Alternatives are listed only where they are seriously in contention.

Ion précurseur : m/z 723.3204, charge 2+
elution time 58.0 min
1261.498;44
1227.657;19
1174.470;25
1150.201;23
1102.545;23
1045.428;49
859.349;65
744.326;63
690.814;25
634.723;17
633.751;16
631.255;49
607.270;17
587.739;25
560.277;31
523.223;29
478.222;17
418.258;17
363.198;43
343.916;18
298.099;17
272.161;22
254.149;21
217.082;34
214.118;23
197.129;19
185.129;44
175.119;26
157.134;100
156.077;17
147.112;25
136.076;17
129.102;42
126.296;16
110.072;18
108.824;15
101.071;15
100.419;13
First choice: ALSEWDHEDSTR
Est. probability: 0.99
Not ruled out: none found
Molecular formula: C60H88N18O24 | Monoisotopic mass: 1444.6219 Da | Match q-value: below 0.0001 | Measured neutral mass: 1444.626 Da | Residues whose order the peaks leave open: A1-L2, S10-T11
Peaks accounted for:
175.12 y1
363.20 y3
478.22 y4
607.27 y5
744.33 y6
859.35 y7
1045.43 y8
523.22 y8++
1174.47 y9
587.74 y9++
1261.50 y10
631.26 y10++
185.13 b2
272.16 b3
254.15 b3-H2O
157.13 a2
217.08 internal SE
110.07 immonium H

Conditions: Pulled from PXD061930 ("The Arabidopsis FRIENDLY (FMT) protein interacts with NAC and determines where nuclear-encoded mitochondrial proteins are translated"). Species sampled: Arabidopsis thaliana. The protease here was trypsin. Run on Q Exactive Plus.